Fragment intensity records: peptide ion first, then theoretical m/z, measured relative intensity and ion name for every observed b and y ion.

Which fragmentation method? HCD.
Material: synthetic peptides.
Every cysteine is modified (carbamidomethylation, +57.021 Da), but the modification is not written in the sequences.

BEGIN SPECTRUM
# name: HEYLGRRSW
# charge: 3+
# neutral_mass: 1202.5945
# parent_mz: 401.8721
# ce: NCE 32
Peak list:
205.097:5 "y(1)" | 267.109:28 "b(2)" |
430.172:17 "b(3)" | 448.230:7 "y(3)" |
456.744:3 "b(7)(2+)" | 469.254:33 "y(7)(2+)" |
500.260:4 "b(8)(2+)" | 533.775:100 "y(8)(2+)"
END SPECTRUM

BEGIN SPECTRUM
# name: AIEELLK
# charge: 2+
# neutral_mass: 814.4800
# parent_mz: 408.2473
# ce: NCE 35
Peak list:
147.113:50 "y(1)" | 185.128:34 "b(2)" |
260.197:72 "y(2)" | 314.171:1 "b(3)" |
372.729:1 "y(6)(2+)" | 373.281:33 "y(3)" |
443.214:3 "b(4)" | 502.324:23 "y(4)" |
631.366:100 "y(5)" | 744.450:11 "y(6)"
END SPECTRUM

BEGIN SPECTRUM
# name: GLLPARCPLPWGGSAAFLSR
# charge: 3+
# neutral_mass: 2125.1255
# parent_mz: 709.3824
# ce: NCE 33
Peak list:
171.113:15 "b(2)" | 175.119:5 "y(1)" |
262.151:3 "y(2)" | 284.197:6 "b(3)" |
375.235:3 "y(3)" | 381.250:1 "b(4)" |
433.230:6 "y(9)(2+)" | 433.239:6 "b(8)(2+)" |
522.303:7 "y(4)" | 526.270:2 "y(10)(2+)" |
538.308:1 "b(10)(2+)" | 574.796:19 "y(11)(2+)" |
593.341:10 "y(5)" | 608.388:3 "b(6)" |
664.378:10 "y(6)" | 751.410:9 "y(7)" |
768.419:8 "b(7)" | 808.431:24 "y(8)" |
837.930:2 "y(15)(2+)" | 865.453:83 "y(9)" |
865.471:83 "b(8)" | 873.449:5 "y(16)(2+)" |
921.975:100 "y(17)(2+)" | 978.555:47 "b(9)" |
1051.532:27 "y(10)" | 1148.585:60 "y(11)" |
1261.669:1 "y(12)" | 1358.722:2 "y(13)" |
1518.752:1 "y(14)"
END SPECTRUM